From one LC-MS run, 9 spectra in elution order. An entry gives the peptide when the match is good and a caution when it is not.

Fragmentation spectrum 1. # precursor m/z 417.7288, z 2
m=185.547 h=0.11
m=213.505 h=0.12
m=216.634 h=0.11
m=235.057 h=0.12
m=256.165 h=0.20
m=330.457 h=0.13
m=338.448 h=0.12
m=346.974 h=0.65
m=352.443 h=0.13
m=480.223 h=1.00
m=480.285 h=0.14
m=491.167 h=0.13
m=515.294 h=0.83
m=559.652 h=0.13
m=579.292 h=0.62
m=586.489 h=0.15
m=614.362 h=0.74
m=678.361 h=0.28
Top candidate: GVVVAM(+15.99)SR - highly likely, 90%
Elemental formula: C34H63N11O11S | Intensity explained: 64% | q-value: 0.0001 | From protein: Phosphoribosylamine--glycine ligase (purD, Q8KBV8) | Position in protein: 156-163
Assignments:
m=185.547 h=0.11 ?
m=213.505 h=0.12 ?
m=216.634 h=0.11 ?
m=235.057 h=0.12 ?
m=256.165 h=0.20 b3
m=330.457 h=0.13 ?
m=338.448 h=0.12 ?
m=346.974 h=0.65 ?
m=352.443 h=0.13 ?
m=480.223 h=1.00 y4
m=480.285 h=0.14 ?
m=491.167 h=0.13 ?
m=515.294 h=0.83 y5-CH4SO
m=559.652 h=0.13 ?
m=579.292 h=0.62 y5
m=586.489 h=0.15 ?
m=614.362 h=0.74 y6-CH4SO
m=678.361 h=0.28 y6

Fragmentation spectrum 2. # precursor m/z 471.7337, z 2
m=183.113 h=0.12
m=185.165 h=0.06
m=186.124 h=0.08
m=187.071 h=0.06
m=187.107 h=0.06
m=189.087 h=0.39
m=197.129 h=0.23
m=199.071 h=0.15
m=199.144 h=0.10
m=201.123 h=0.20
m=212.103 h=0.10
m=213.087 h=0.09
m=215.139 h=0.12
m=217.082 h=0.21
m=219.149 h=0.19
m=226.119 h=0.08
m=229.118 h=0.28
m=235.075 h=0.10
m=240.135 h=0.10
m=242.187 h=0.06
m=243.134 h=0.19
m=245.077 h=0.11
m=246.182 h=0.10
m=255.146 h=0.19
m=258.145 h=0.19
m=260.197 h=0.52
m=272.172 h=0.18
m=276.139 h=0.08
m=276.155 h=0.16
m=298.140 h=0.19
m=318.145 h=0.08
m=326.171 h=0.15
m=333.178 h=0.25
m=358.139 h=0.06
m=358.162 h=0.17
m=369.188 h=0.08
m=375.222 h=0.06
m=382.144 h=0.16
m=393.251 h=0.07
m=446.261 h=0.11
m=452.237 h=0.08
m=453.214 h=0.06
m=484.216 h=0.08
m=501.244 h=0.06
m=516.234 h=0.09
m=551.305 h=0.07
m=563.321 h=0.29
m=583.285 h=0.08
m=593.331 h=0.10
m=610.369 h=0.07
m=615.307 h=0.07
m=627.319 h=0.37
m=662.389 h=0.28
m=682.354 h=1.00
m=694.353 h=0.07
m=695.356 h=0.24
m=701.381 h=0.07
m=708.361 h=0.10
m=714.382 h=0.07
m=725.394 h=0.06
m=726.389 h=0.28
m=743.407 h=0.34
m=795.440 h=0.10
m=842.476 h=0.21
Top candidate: DTVSM(+15.99)FVK - almost certain, 99%
Elemental formula: C41H67N9O14S | Intensity explained: 23% | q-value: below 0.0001 | From protein: Glutamine synthetase (glnA, Q8KCK4) | Position in protein: 553-560
Assignments:
m=183.113 h=0.12 ?
m=185.165 h=0.06 ?
m=186.124 h=0.08 ?
m=187.071 h=0.06 ?
m=187.107 h=0.06 ?
m=189.087 h=0.39 a2
m=197.129 h=0.23 ?
m=199.071 h=0.15 b2-H2O
m=199.144 h=0.10 ?
m=201.123 h=0.20 ?
m=212.103 h=0.10 ?
m=213.087 h=0.09 ?
m=215.139 h=0.12 ?
m=217.082 h=0.21 b2
m=219.149 h=0.19 ?
m=226.119 h=0.08 ?
m=229.118 h=0.28 ?
m=235.075 h=0.10 ?
m=240.135 h=0.10 ?
m=242.187 h=0.06 ?
m=243.134 h=0.19 ?
m=245.077 h=0.11 ?
m=246.182 h=0.10 y2
m=255.146 h=0.19 ?
m=258.145 h=0.19 ?
m=260.197 h=0.52 ?
m=272.172 h=0.18 ?
m=276.139 h=0.08 ?
m=276.155 h=0.16 ?
m=298.140 h=0.19 b3-H2O
m=318.145 h=0.08 ?
m=326.171 h=0.15 ?
m=333.178 h=0.25 ?
m=358.139 h=0.06 ?
m=358.162 h=0.17 ?
m=369.188 h=0.08 ?
m=375.222 h=0.06 ?
m=382.144 h=0.16 ?
m=393.251 h=0.07 y3
m=446.261 h=0.11 ?
m=452.237 h=0.08 ?
m=453.214 h=0.06 ?
m=484.216 h=0.08 ?
m=501.244 h=0.06 ?
m=516.234 h=0.09 ?
m=551.305 h=0.07 ?
m=563.321 h=0.29 y5-CH4SO
m=583.285 h=0.08 ?
m=593.331 h=0.10 ?
m=610.369 h=0.07 ?
m=615.307 h=0.07 ?
m=627.319 h=0.37 y5
m=662.389 h=0.28 y6-CH4SO
m=682.354 h=1.00 ?
m=694.353 h=0.07 ?
m=695.356 h=0.24 ?
m=701.381 h=0.07 ?
m=708.361 h=0.10 ?
m=714.382 h=0.07 ?
m=725.394 h=0.06 ?
m=726.389 h=0.28 y6
m=743.407 h=0.34 ?
m=795.440 h=0.10 ?
m=842.476 h=0.21 ?
Further peaks fit a co-eluting peptide: M(+15.99)KQTAEDFLGEK (3+), giving b2 276.14, y2 276.16, y3 333.18, y4 446.26, y5 593.33, y6 708.36

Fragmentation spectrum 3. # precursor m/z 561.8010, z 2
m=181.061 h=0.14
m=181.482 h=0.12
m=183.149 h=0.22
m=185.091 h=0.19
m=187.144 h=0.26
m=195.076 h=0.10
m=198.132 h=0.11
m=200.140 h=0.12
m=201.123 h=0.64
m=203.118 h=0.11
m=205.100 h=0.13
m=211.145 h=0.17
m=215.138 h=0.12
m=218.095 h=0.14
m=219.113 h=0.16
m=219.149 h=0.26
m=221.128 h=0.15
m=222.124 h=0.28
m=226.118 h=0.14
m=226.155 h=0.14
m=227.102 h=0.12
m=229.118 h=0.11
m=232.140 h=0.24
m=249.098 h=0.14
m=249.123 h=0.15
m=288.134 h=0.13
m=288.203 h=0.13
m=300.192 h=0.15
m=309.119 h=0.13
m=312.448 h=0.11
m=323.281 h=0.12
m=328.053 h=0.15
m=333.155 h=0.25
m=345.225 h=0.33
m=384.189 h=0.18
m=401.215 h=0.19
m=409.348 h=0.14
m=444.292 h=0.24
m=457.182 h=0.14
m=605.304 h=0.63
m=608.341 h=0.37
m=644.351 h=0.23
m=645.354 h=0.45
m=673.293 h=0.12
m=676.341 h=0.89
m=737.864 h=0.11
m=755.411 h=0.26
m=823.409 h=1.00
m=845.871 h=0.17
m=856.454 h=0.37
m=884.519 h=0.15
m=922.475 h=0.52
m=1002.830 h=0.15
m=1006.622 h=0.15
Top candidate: SIVFAGFPER - almost certain, 99%
Elemental formula: C53H79N13O14 | Intensity explained: 34% | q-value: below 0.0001 | From protein: DUF4905 domain-containing protein (CT1636, Q8KBZ4) | Position in protein: 143-152
Assignments:
m=181.061 h=0.14 ?
m=181.482 h=0.12 ?
m=183.149 h=0.22 ?
m=185.091 h=0.19 ?
m=187.144 h=0.26 ?
m=195.076 h=0.10 ?
m=198.132 h=0.11 ?
m=200.140 h=0.12 ?
m=201.123 h=0.64 b2
m=203.118 h=0.11 ?
m=205.100 h=0.13 ?
m=211.145 h=0.17 ?
m=215.138 h=0.12 ?
m=218.095 h=0.14 ?
m=219.113 h=0.16 ?
m=219.149 h=0.26 ?
m=221.128 h=0.15 ?
m=222.124 h=0.28 ?
m=226.118 h=0.14 ?
m=226.155 h=0.14 ?
m=227.102 h=0.12 ?
m=229.118 h=0.11 ?
m=232.140 h=0.24 ?
m=249.098 h=0.14 ?
m=249.123 h=0.15 ?
m=288.134 h=0.13 ?
m=288.203 h=0.13 ?
m=300.192 h=0.15 b3
m=309.119 h=0.13 ?
m=312.448 h=0.11 ?
m=323.281 h=0.12 ?
m=328.053 h=0.15 ?
m=333.155 h=0.25 ?
m=345.225 h=0.33 ?
m=384.189 h=0.18 y3-NH3
m=401.215 h=0.19 y3
m=409.348 h=0.14 ?
m=444.292 h=0.24 ?
m=457.182 h=0.14 ?
m=605.304 h=0.63 y5
m=608.341 h=0.37 ?
m=644.351 h=0.23 ?
m=645.354 h=0.45 ?
m=673.293 h=0.12 ?
m=676.341 h=0.89 y6
m=737.864 h=0.11 ?
m=755.411 h=0.26 ?
m=823.409 h=1.00 y7
m=845.871 h=0.17 ?
m=856.454 h=0.37 ?
m=884.519 h=0.15 ?
m=922.475 h=0.52 y8
m=1002.830 h=0.15 ?
m=1006.622 h=0.15 ?

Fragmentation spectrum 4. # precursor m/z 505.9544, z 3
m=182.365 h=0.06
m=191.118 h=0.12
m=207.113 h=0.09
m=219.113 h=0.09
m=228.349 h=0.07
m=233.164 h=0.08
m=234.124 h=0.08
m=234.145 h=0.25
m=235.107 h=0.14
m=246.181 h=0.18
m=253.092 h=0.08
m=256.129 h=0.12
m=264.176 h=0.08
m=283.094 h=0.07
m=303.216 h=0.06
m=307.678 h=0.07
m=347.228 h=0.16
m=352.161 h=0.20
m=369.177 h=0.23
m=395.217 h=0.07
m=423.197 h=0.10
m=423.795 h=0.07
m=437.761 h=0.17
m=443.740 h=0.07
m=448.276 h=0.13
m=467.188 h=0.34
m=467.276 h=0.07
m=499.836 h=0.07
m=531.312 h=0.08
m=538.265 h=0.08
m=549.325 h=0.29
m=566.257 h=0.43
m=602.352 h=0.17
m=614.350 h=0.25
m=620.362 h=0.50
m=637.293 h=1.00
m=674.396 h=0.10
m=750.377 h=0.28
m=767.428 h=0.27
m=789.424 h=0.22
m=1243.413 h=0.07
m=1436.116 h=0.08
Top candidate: RFKLEDLPVGDVK - highly likely, 90%
Elemental formula: C69H114N18O20 | Intensity explained: 14% | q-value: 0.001 | From protein: Coproporphyrinogen-III oxidase (hemN, Q8KFF5) | Position in protein: 258-270
Assignments:
m=182.365 h=0.06 ?
m=191.118 h=0.12 ?
m=207.113 h=0.09 ?
m=219.113 h=0.09 ?
m=228.349 h=0.07 ?
m=233.164 h=0.08 ?
m=234.124 h=0.08 ?
m=234.145 h=0.25 ?
m=235.107 h=0.14 ?
m=246.181 h=0.18 y2
m=253.092 h=0.08 ?
m=256.129 h=0.12 ?
m=264.176 h=0.08 b4-H2O 2+
m=283.094 h=0.07 ?
m=303.216 h=0.06 ?
m=307.678 h=0.07 y6 2+
m=347.228 h=0.16 ?
m=352.161 h=0.20 ?
m=369.177 h=0.23 ?
m=395.217 h=0.07 b6 2+
m=423.197 h=0.10 ?
m=423.795 h=0.07 ?
m=437.761 h=0.17 ?
m=443.740 h=0.07 ?
m=448.276 h=0.13 ?
m=467.188 h=0.34 ?
m=467.276 h=0.07 ?
m=499.836 h=0.07 ?
m=531.312 h=0.08 ?
m=538.265 h=0.08 ?
m=549.325 h=0.29 ?
m=566.257 h=0.43 ?
m=602.352 h=0.17 ?
m=614.350 h=0.25 y6
m=620.362 h=0.50 ?
m=637.293 h=1.00 ?
m=674.396 h=0.10 b5
m=750.377 h=0.28 ?
m=767.428 h=0.27 ?
m=789.424 h=0.22 b6
m=1243.413 h=0.07 ?
m=1436.116 h=0.08 ?
Further peaks fit a co-eluting peptide: DVHDVALFATTLSK (3+), giving y2 234.15, y3 347.23, b3 352.16, y4 448.28, b4 467.19, y5 549.33, b5 566.26, y6 620.36, b6 637.29, b7 750.38, y7 767.43

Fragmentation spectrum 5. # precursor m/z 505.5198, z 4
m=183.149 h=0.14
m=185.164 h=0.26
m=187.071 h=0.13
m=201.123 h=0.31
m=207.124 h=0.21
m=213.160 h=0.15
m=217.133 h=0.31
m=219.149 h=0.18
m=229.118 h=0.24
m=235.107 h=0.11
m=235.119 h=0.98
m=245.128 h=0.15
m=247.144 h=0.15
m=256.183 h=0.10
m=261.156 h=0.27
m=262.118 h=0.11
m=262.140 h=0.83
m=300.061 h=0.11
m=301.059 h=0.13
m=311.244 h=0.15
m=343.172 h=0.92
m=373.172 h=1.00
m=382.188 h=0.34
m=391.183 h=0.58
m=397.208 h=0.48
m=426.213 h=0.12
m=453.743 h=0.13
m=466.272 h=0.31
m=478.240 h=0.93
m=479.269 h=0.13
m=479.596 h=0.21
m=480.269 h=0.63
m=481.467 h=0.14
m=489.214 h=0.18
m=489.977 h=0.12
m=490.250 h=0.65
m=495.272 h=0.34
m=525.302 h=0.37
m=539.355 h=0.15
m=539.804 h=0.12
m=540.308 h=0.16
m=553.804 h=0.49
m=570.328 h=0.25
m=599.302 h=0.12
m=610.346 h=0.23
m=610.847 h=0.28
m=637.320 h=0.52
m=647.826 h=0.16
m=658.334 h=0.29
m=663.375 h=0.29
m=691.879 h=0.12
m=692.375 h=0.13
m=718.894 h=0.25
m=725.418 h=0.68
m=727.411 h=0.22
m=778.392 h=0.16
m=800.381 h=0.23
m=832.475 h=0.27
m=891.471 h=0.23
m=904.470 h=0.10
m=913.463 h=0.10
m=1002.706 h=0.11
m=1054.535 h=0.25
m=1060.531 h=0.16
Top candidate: SLKPLADPHFIYFVEDK - almost certain, 99%
Elemental formula: C97H143N21O26 | Intensity explained: 47% | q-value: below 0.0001 | From protein: N-acetyltransferase domain-containing protein (CT0983, Q8KDR2) | Position in protein: 275-291
Assignments:
m=183.149 h=0.14 ?
m=185.164 h=0.26 ?
m=187.071 h=0.13 ?
m=201.123 h=0.31 b2
m=207.124 h=0.21 ?
m=213.160 h=0.15 ?
m=217.133 h=0.31 ?
m=219.149 h=0.18 ?
m=229.118 h=0.24 ?
m=235.107 h=0.11 ?
m=235.119 h=0.98 ?
m=245.128 h=0.15 ?
m=247.144 h=0.15 ?
m=256.183 h=0.10 ?
m=261.156 h=0.27 ?
m=262.118 h=0.11 ?
m=262.140 h=0.83 y2
m=300.061 h=0.11 ?
m=301.059 h=0.13 ?
m=311.244 h=0.15 ?
m=343.172 h=0.92 ?
m=373.172 h=1.00 y3-H2O
m=382.188 h=0.34 int(PHF)
m=391.183 h=0.58 y3
m=397.208 h=0.48 int(PLAD)
m=426.213 h=0.12 ?
m=453.743 h=0.13 ?
m=466.272 h=0.31 ?
m=478.240 h=0.93 ?
m=479.269 h=0.13 ?
m=479.596 h=0.21 ?
m=480.269 h=0.63 b9 2+
m=481.467 h=0.14 ?
m=489.214 h=0.18 ?
m=489.977 h=0.12 ?
m=490.250 h=0.65 y4
m=495.272 h=0.34 int(PHFI)
m=525.302 h=0.37 ?
m=539.355 h=0.15 b5
m=539.804 h=0.12 ?
m=540.308 h=0.16 ?
m=553.804 h=0.49 b10 2+
m=570.328 h=0.25 ?
m=599.302 h=0.12 y9 2+
m=610.346 h=0.23 b11 2+
m=610.847 h=0.28 b11 2+ isotope
m=637.320 h=0.52 y5
m=647.826 h=0.16 y10 2+
m=658.334 h=0.29 int(PHFIY)
m=663.375 h=0.29 ?
m=691.879 h=0.12 b12 2+
m=692.375 h=0.13 b12 2+ isotope
m=718.894 h=0.25 ?
m=725.418 h=0.68 b7
m=727.411 h=0.22 ?
m=778.392 h=0.16 ?
m=800.381 h=0.23 y6
m=832.475 h=0.27 ?
m=891.471 h=0.23 ?
m=904.470 h=0.10 ?
m=913.463 h=0.10 y7
m=1002.706 h=0.11 ?
m=1054.535 h=0.25 ?
m=1060.531 h=0.16 y8

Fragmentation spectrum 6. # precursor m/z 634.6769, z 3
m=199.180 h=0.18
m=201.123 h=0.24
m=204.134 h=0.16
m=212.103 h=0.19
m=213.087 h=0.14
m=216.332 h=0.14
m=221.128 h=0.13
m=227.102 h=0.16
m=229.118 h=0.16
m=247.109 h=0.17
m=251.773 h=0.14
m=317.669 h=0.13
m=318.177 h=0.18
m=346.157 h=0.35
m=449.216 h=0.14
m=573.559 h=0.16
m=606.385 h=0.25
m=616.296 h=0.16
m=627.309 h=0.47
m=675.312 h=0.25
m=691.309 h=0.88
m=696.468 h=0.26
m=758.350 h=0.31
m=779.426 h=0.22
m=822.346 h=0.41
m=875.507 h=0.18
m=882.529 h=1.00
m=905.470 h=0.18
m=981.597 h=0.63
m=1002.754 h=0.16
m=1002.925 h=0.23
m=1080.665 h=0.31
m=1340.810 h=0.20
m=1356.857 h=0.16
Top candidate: KIDLLLADVVMPEM(+15.99)NGK - about even, 60%; KIDLLLADVVM(+15.99)PEMNGK - less likely, 30%
The site of the modification is ambiguous.
From protein: histidine kinase (CT0531, Q8KF01) | Position in protein: 622-638
Assignments for the first candidate:
m=199.180 h=0.18 ?
m=201.123 h=0.24 int(ID-CO)
m=204.134 h=0.16 y2
m=212.103 h=0.19 ?
m=213.087 h=0.14 ?
m=216.332 h=0.14 ?
m=221.128 h=0.13 ?
m=227.102 h=0.16 int(PE)
m=229.118 h=0.16 int(ID)
m=247.109 h=0.17 ?
m=251.773 h=0.14 ?
m=317.669 h=0.13 ?
m=318.177 h=0.18 y3
m=346.157 h=0.35 y6 2+
m=449.216 h=0.14 ?
m=573.559 h=0.16 ?
m=606.385 h=0.25 ?
m=616.296 h=0.16 ?
m=627.309 h=0.47 y6-CH4SO
m=675.312 h=0.25 ?
m=691.309 h=0.88 y6
m=696.468 h=0.26 b6
m=758.350 h=0.31 y7-CH4SO
m=779.426 h=0.22 ?
m=822.346 h=0.41 y7
m=875.507 h=0.18 ?
m=882.529 h=1.00 b8
m=905.470 h=0.18 ?
m=981.597 h=0.63 b9
m=1002.754 h=0.16 ?
m=1002.925 h=0.23 ?
m=1080.665 h=0.31 b10
m=1340.810 h=0.20 ?
m=1356.857 h=0.16 ?

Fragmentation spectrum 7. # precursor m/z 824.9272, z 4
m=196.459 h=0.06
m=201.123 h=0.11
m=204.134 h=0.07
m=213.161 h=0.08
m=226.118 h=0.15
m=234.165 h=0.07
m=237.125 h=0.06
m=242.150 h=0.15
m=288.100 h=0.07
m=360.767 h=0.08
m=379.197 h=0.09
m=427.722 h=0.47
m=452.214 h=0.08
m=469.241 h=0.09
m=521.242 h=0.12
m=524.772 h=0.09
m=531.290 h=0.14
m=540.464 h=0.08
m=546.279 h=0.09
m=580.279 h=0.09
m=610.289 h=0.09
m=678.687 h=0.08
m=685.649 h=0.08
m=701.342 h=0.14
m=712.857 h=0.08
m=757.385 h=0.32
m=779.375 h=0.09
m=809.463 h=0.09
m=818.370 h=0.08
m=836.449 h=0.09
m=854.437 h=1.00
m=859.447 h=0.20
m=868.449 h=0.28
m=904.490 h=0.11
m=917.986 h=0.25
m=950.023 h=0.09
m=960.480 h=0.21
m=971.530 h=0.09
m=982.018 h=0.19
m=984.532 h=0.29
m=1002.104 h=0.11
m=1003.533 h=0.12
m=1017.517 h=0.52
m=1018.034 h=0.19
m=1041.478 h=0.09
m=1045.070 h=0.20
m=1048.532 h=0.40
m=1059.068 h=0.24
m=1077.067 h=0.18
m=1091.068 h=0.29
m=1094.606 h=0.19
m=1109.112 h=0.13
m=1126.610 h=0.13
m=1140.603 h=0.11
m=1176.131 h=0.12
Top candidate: RM(+15.99)AQFDYLINRPLTVQAFVYPPEAGQQK - highly likely, 90%
Elemental formula: C150H230N40O42S | Intensity explained: 51% | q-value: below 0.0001 | From protein: Citrate lyase, subunit2 (CT1088, Q8KDG2) | Position in protein: 25-52
Assignments:
m=196.459 h=0.06 ?
m=201.123 h=0.11 int(TV)
m=204.134 h=0.07 ?
m=213.161 h=0.08 ?
m=226.118 h=0.15 ?
m=234.165 h=0.07 ?
m=237.125 h=0.06 ?
m=242.150 h=0.15 ?
m=288.100 h=0.07 ?
m=360.767 h=0.08 ?
m=379.197 h=0.09 y7 2+
m=427.722 h=0.47 y8 2+
m=452.214 h=0.08 int(PPEAG)
m=469.241 h=0.09 ?
m=521.242 h=0.12 b8 2+
m=524.772 h=0.09 ?
m=531.290 h=0.14 y5
m=540.464 h=0.08 ?
m=546.279 h=0.09 ?
m=580.279 h=0.09 ?
m=610.289 h=0.09 ?
m=678.687 h=0.08 b17 3+
m=685.649 h=0.08 ?
m=701.342 h=0.14 b6-CH4SO
m=712.857 h=0.08 b11 2+
m=757.385 h=0.32 y7
m=779.375 h=0.09 ?
m=809.463 h=0.09 ?
m=818.370 h=0.08 ?
m=836.449 h=0.09 ?
m=854.437 h=1.00 y8
m=859.447 h=0.20 b14-H2O 2+
m=868.449 h=0.28 b14 2+
m=904.490 h=0.11 ?
m=917.986 h=0.25 b15 2+
m=950.023 h=0.09 ?
m=960.480 h=0.21 ?
m=971.530 h=0.09 ?
m=982.018 h=0.19 b16 2+
m=984.532 h=0.29 ?
m=1002.104 h=0.11 ?
m=1003.533 h=0.12 ?
m=1017.517 h=0.52 y9
m=1018.034 h=0.19 ?
m=1041.478 h=0.09 b8
m=1045.070 h=0.20 ?
m=1048.532 h=0.40 ?
m=1059.068 h=0.24 ?
m=1077.067 h=0.18 ?
m=1091.068 h=0.29 b18 2+
m=1094.606 h=0.19 ?
m=1109.112 h=0.13 ?
m=1126.610 h=0.13 ?
m=1140.603 h=0.11 b19 2+
m=1176.131 h=0.12 y21-H2O 2+

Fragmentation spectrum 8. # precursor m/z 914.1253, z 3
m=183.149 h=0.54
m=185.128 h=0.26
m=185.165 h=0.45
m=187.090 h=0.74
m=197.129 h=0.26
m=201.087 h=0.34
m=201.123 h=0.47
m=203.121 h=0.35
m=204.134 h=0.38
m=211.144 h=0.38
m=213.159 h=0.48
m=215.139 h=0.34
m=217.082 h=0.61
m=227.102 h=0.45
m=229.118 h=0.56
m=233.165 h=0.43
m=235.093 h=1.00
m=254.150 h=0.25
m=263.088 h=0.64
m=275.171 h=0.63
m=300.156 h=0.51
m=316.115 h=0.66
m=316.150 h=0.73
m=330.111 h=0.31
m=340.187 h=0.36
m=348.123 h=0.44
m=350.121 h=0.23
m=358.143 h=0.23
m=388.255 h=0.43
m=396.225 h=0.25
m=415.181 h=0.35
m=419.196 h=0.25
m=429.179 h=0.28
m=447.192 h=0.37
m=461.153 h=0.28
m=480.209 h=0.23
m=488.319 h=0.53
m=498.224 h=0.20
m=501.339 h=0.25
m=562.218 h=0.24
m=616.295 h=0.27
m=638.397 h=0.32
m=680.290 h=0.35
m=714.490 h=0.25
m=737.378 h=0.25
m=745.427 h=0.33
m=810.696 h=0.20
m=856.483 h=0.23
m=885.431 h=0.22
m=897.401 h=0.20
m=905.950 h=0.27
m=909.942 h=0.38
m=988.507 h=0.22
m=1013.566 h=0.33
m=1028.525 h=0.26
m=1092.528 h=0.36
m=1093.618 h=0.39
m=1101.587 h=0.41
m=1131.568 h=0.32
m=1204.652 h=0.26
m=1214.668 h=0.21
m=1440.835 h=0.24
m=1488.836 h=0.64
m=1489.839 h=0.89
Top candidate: MMSEVIDAEVM(+15.99)PGIQGGPLMHIIAGK - highly likely, 90%
Elemental formula: C118H198N30O36S4 | Intensity explained: 41% | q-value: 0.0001 | From protein: Serine hydroxymethyltransferase (glyA, Q8KC36) | Position in protein: 262-287
Assignments:
m=183.149 h=0.54 ?
m=185.128 h=0.26 ?
m=185.165 h=0.45 ?
m=187.090 h=0.74 ?
m=197.129 h=0.26 ?
m=201.087 h=0.34 ?
m=201.123 h=0.47 ?
m=203.121 h=0.35 ?
m=204.134 h=0.38 y2
m=211.144 h=0.38 ?
m=213.159 h=0.48 ?
m=215.139 h=0.34 ?
m=217.082 h=0.61 ?
m=227.102 h=0.45 ?
m=229.118 h=0.56 ?
m=233.165 h=0.43 ?
m=235.093 h=1.00 a2
m=254.150 h=0.25 ?
m=263.088 h=0.64 b2
m=275.171 h=0.63 y3
m=300.156 h=0.51 int(IDA)
m=316.115 h=0.66 int(DAE)
m=316.150 h=0.73 int(SEV)
m=330.111 h=0.31 int(MSE-H2O)
m=340.187 h=0.36 ?
m=348.123 h=0.44 int(MSE)
m=350.121 h=0.23 b3
m=358.143 h=0.23 ?
m=388.255 h=0.43 y4
m=396.225 h=0.25 int(PGIQ)
m=415.181 h=0.35 int(DAEV)
m=419.196 h=0.25 ?
m=429.179 h=0.28 ?
m=447.192 h=0.37 int(MSEV)
m=461.153 h=0.28 b4-H2O
m=480.209 h=0.23 ?
m=488.319 h=0.53 ?
m=498.224 h=0.20 ?
m=501.339 h=0.25 y5
m=562.218 h=0.24 ?
m=616.295 h=0.27 ?
m=638.397 h=0.32 y6
m=680.290 h=0.35 ?
m=714.490 h=0.25 ?
m=737.378 h=0.25 ?
m=745.427 h=0.33 ?
m=810.696 h=0.20 ?
m=856.483 h=0.23 ?
m=885.431 h=0.22 ?
m=897.401 h=0.20 ?
m=905.950 h=0.27 ?
m=909.942 h=0.38 ?
m=988.507 h=0.22 ?
m=1013.566 h=0.33 ?
m=1028.525 h=0.26 ?
m=1092.528 h=0.36 ?
m=1093.618 h=0.39 y11
m=1101.587 h=0.41 ?
m=1131.568 h=0.32 ?
m=1204.652 h=0.26 y12-NH3
m=1214.668 h=0.21 ?
m=1440.835 h=0.24 ?
m=1488.836 h=0.64 y15
m=1489.839 h=0.89 y15 isotope

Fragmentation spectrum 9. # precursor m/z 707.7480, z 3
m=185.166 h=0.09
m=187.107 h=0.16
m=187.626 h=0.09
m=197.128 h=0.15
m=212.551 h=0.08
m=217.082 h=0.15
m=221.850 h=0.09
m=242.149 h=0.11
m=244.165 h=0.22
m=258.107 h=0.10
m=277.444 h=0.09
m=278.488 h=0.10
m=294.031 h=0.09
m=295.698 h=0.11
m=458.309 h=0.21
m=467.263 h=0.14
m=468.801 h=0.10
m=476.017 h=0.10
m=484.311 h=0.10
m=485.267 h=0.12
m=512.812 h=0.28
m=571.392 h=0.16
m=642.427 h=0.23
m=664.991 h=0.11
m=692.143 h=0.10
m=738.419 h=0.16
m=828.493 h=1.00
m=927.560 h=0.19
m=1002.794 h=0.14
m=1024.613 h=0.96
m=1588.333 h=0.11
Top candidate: SVGIGALLGLSEPVGEALAVLR - highly likely, 90%
Elemental formula: C95H165N25O29 | Intensity explained: 68% | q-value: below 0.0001 | From protein: ThiH protein (thiH, Q8KEJ2) | Position in protein: 194-215
Assignments:
m=185.166 h=0.09 ?
m=187.107 h=0.16 b2
m=187.626 h=0.09 ?
m=197.128 h=0.15 int(PV)
m=212.551 h=0.08 ?
m=217.082 h=0.15 int(SE)
m=221.850 h=0.09 ?
m=242.149 h=0.11 int(IGA)
m=244.165 h=0.22 ?
m=258.107 h=0.10 int(GEA)
m=277.444 h=0.09 ?
m=278.488 h=0.10 ?
m=294.031 h=0.09 ?
m=295.698 h=0.11 ?
m=458.309 h=0.21 y4
m=467.263 h=0.14 b6-H2O
m=468.801 h=0.10 ?
m=476.017 h=0.10 ?
m=484.311 h=0.10 ?
m=485.267 h=0.12 b6
m=512.812 h=0.28 y10 2+
m=571.392 h=0.16 y5
m=642.427 h=0.23 y6
m=664.991 h=0.11 ?
m=692.143 h=0.10 ?
m=738.419 h=0.16 ?
m=828.493 h=1.00 y8
m=927.560 h=0.19 y9
m=1002.794 h=0.14 ?
m=1024.613 h=0.96 y10
m=1588.333 h=0.11 ?

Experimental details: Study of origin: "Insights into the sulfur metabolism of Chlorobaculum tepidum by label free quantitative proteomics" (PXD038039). The sample was prepared from Chlorobaculum tepidum TLS. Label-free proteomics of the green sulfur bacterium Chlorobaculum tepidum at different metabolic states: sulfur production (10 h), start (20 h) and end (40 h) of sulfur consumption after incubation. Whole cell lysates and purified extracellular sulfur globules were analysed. The sample: material: whole cell lysate; time: 20 hours post incubation. Proteins were digested with trypsin. The experiment used HCD for fragmentation.